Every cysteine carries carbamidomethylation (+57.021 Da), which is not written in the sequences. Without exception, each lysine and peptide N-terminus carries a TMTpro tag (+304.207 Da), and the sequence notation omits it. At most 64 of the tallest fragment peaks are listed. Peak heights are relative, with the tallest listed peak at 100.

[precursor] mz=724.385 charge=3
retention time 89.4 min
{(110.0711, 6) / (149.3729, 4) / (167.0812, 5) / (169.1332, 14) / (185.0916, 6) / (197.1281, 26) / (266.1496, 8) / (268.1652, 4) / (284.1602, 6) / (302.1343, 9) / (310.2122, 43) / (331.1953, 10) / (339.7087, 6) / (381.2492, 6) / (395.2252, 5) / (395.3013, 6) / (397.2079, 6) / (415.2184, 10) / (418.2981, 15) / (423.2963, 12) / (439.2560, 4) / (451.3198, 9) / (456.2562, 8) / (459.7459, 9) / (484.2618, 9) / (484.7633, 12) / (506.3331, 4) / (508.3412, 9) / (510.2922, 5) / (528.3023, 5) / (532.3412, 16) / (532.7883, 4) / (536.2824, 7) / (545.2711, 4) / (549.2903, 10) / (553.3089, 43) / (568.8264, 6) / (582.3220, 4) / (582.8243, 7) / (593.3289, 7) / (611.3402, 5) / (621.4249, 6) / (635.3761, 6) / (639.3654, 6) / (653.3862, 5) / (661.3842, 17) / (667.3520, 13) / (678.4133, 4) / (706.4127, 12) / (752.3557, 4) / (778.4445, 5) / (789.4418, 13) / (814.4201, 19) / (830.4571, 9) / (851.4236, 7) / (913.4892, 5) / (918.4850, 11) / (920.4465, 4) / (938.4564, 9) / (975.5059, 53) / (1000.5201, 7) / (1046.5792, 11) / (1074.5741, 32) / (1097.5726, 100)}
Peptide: LNEQEGVPSVFNPPPSR
Estimated confidence: secure
PTMs: only the fixed ones
Matched intensity: 60%
Backbone bonds with an ion: 13 of 16
Species: Homo sapiens
Observed mass: 2170.133 Da
Stretches of unproven order: P14-R17
Peak assignments:
y4 456.2562
y5 553.3089
y6 667.3520
y7 814.4201
y8 913.4892
y9 1000.5201
y10 1097.5726
y10^2+ 549.2903
b1 418.2981
b2 532.3412
b3 661.3842
b4 789.4418
b5 918.4850
b6 975.5059
b7 1074.5741
y5-NH3 536.2824
a7 1046.5792
int. PS-H2O 167.0812
int. VP-CO 169.1332
int. PS 185.0916
int. VP 197.1281
int. VPS-H2O 266.1496
int. VPS 284.1602
int. PSVFN 545.2711

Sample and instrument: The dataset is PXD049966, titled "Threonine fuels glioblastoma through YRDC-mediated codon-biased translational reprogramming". Source organism: Homo sapiens. Digestion protease: trypsin. Recorded with HCD fragmentation (instrument: Orbitrap Fusion Lumos).